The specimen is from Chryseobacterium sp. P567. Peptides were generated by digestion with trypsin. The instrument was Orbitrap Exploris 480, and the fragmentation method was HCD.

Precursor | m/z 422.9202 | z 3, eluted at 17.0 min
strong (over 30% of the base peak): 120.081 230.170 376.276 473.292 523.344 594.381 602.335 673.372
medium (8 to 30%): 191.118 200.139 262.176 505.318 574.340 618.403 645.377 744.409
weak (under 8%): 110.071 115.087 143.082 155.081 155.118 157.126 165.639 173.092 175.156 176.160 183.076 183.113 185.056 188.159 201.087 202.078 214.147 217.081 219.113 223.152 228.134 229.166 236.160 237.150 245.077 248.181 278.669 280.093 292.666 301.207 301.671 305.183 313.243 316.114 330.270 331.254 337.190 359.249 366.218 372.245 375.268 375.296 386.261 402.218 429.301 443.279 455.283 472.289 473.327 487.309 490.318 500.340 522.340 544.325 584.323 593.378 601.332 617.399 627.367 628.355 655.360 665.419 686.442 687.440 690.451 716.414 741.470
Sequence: K[+229.1629]DEAAFK[+229.1629] - moderate
Observed mass: 1265.739 Da
Ion assignments: y1 = 376.276, y2 = 523.344, y2²⁺ = 262.176, y3 = 594.381, y4 = 665.419, b2 = 473.292, b2²⁺ = 237.150, b3 = 602.335, b3²⁺ = 301.671, b4 = 673.372, b4²⁺ = 337.190, b5 = 744.409, y1-NH3 = 359.249, b2-H2O = 455.283, b3-H2O = 584.323, b3-H2O²⁺ = 292.666, b4-H2O = 655.360, a1 = 330.270, a3 = 574.340, a4 = 645.377, a5 = 716.414, internal AA-CO = 115.087, internal AA = 143.082, internal EA-CO = 173.092, internal EA-H2O = 183.076, internal AF-CO = 191.118, internal EA = 201.087, internal DE-CO = 217.081, internal AF = 219.113, internal DE = 245.077, internal DEA = 316.114, Imm-F = 120.081, whole tag = 230.170